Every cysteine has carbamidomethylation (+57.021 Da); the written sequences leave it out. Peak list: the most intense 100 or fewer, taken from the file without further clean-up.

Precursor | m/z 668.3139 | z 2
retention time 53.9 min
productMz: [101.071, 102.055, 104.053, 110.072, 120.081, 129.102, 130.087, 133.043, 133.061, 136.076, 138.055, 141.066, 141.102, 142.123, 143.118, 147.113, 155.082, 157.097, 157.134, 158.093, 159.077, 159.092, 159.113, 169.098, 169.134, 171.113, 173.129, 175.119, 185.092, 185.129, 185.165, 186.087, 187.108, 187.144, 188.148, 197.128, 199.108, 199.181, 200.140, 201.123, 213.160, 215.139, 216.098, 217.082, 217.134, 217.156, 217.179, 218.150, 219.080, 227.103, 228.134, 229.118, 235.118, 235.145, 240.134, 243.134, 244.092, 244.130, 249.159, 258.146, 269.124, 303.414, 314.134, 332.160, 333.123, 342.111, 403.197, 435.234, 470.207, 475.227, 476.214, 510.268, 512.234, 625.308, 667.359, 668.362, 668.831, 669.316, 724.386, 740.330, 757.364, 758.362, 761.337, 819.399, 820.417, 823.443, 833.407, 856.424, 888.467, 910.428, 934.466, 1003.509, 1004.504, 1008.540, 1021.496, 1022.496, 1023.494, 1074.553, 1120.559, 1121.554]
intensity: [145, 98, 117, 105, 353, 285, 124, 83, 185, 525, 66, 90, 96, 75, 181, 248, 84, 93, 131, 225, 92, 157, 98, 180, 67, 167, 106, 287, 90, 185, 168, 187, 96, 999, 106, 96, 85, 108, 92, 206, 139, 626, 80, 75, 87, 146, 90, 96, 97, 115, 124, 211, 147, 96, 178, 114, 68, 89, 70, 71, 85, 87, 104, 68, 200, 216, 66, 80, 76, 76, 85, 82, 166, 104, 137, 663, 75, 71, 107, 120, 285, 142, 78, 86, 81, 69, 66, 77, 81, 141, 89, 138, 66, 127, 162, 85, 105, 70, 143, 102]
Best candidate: NAM(+15.99)FVPHYNLN, 0.80
Precursor neutral mass: 1334.613 Da
Fragment annotation:
Imm-M: 104.053
Imm-H: 110.072
Imm-F: 120.081
y1: 133.061
Imm-Y: 136.076
a2: 158.093
b2: 186.087
y2-H2O: 228.134
y2-NH3: 229.118
b3-CH4SO: 269.124
b3: 333.123
int PHYNL: 625.308
y6-NH3: 740.330
y6: 757.364
y6 isotope: 758.362
y7: 856.424
y8: 1003.509
y8 isotope: 1004.504

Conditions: The enzyme used for digestion was trypsin. The spectra were recorded with HCD fragmentation.